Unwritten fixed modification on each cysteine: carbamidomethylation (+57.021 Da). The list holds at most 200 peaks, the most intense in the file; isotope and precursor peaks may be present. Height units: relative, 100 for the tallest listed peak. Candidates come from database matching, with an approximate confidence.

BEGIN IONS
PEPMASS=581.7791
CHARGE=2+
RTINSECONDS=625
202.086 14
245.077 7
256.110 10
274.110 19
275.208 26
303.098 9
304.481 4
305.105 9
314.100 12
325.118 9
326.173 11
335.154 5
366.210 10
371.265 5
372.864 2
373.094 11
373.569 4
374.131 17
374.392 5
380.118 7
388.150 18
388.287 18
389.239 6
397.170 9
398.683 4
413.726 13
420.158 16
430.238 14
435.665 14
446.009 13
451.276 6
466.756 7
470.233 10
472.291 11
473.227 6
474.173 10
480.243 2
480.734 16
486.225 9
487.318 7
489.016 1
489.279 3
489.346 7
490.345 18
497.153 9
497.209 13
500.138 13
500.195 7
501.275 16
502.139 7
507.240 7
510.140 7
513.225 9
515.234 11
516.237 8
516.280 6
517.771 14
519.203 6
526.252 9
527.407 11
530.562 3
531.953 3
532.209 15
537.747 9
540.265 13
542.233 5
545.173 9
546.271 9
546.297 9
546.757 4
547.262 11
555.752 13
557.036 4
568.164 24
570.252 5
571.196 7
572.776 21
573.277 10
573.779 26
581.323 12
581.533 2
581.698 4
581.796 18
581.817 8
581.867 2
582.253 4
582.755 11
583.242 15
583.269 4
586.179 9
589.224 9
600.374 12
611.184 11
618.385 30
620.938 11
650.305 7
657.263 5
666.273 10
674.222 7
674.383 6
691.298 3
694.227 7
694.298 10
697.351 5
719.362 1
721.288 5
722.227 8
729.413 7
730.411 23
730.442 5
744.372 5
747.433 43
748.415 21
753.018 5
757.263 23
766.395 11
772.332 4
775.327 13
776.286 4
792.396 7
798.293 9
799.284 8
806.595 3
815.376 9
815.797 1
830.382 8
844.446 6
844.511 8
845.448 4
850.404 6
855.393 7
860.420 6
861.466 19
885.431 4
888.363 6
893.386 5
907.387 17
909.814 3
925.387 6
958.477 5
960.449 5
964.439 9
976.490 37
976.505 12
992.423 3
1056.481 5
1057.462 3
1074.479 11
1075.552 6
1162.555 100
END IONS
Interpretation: ADDNEETIKK
Conf.: firm, 99%
Mods: none
Elemental formula: C47H79N13O21
Error: -6.6 ppm
Matched intensity: 24%
Precursor neutral mass: 1161.544 Da
Identified fragments: 274.110 a3+, 275.208 y2+, 371.265 y3-NH3+, 388.287 y3+, 473.227 internal-EETI, 480.243 y8-NH3++, 489.346 y4+, 537.747 y9-NH3++, 546.271 y9++, 572.776 precursor-H2O++, 573.277 precursor-H2O++ isotope, 600.374 y5-H2O+, 618.385 y5+, 674.222 b6+, 729.413 y6-H2O+, 730.411 y6-NH3+, 747.433 y6+, 757.263 b7-H2O+, 844.446 y7-NH3+, 845.448 y7-NH3+ isotope, 861.466 y7+, 888.363 b8+, 958.477 y8-H2O+, 976.490 y8+, 1074.479 y9-NH3+

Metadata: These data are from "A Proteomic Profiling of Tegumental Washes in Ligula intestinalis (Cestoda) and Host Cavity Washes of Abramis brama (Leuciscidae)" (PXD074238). Digestion enzyme: trypsin. Data acquired on timsTOF Pro.